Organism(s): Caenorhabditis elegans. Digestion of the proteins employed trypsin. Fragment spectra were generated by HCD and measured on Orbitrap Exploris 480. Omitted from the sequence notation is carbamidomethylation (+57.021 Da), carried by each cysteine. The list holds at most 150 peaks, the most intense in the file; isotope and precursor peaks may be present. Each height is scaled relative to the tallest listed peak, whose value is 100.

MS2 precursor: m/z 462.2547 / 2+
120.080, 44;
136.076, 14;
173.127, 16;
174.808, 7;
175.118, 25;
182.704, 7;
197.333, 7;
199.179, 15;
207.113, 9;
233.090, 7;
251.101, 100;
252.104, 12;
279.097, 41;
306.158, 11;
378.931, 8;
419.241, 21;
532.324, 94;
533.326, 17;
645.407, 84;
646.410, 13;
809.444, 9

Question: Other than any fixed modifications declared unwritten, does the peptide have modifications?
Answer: No, none to report.

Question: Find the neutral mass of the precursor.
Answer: The calculation (m/z − 1.00728) × 2 returns 922.495 Da.

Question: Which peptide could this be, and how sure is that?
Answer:
* DYILLMR | secure

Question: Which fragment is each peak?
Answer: {"251.101": "a2", "532.324": "y4", "645.407": "y5", "279.097": "b2", "175.118": "y1", "419.241": "y3", "533.326": "y4 13C", "136.076": "immonium Y", "646.410": "y5 13C", "252.104": "a2 13C", "306.158": "y2"}

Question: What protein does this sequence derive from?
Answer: Protein edg-1 (edg-1, Q17436), residues 85 to 91; the same sequence is also encoded elsewhere (other genes: 1).

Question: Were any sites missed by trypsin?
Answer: Missed sites: 0.

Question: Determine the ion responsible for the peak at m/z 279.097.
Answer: It is b2 at m/z 279.097: the first 2 residues (DY), charge 1+.